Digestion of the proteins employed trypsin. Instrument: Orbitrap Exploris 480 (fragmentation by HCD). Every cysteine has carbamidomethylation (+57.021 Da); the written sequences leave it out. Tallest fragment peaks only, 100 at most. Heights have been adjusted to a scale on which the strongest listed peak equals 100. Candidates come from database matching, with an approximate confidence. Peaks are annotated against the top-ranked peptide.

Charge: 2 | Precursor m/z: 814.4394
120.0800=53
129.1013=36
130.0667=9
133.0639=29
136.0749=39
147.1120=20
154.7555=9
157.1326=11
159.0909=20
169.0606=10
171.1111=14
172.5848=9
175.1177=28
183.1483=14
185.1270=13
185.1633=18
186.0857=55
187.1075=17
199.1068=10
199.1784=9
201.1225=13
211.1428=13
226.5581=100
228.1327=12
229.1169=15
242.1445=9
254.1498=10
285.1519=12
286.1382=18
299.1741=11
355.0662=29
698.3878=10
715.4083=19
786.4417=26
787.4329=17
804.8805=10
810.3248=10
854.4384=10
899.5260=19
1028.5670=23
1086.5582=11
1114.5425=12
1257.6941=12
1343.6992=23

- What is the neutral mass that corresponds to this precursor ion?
  Multiplying (m/z − 1.00728) by 2 gives a neutral mass of 1626.864 Da.

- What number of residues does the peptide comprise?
  15 residues in total.

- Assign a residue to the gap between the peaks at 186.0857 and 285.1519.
  Difference 99.0662, in line with valine (V) (residue mass 99.0684).

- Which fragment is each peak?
  - b2, 186.09
- y1, 175.12
- y7, 786.44
- y9, 1028.57
- y12, 1343.70
- y8, 899.53
- y6, 715.41
- b3, 285.15
- b2-NH3, 169.06

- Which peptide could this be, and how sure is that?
  GQVSDLEIAANEILR (99%)

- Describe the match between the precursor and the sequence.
  We calculate m/z 814.4361, so the error is +4.0 ppm.

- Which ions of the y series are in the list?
  y1, y6, y7, y8, y9 and y12.

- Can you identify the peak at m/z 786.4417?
  The peak at m/z 786.4417 is y7: the last 7 residues (AANEILR), charge 1+.

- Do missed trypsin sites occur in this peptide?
  No missed cleavages.